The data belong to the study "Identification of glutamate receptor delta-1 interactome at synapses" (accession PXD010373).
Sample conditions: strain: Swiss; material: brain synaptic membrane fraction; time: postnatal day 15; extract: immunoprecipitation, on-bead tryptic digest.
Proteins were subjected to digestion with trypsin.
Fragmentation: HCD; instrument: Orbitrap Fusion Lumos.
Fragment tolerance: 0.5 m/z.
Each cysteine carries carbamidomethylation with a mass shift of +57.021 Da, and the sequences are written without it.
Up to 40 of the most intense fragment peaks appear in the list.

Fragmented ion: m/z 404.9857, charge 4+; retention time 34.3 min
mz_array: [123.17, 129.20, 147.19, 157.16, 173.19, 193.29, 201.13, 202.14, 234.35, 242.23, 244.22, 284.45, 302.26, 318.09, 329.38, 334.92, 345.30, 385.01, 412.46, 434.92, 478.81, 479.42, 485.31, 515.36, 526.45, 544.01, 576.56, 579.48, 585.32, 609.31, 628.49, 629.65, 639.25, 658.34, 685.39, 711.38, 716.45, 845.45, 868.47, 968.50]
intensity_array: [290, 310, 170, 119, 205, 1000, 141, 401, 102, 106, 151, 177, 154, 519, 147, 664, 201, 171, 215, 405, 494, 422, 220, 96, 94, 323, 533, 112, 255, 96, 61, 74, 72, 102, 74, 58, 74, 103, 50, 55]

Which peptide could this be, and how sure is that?
KISGTTALQEALKEK - 99%

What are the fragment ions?
y1-18 129.20
y1 147.19
b2 242.23
b5^2+ 244.22
b3 329.38
y9^2+ or b10^2+ 515.36
y7 845.45

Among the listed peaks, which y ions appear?
y1 and y7.

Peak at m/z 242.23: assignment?
The ion b2 accounts for m/z 242.23: the first 2 residues (KI), charge 1+.

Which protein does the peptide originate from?
CAP-Gly domain-containing linker protein 1 (Clip1, Q922J3), residues 345 to 359; it is shared, with other genes numbering 1.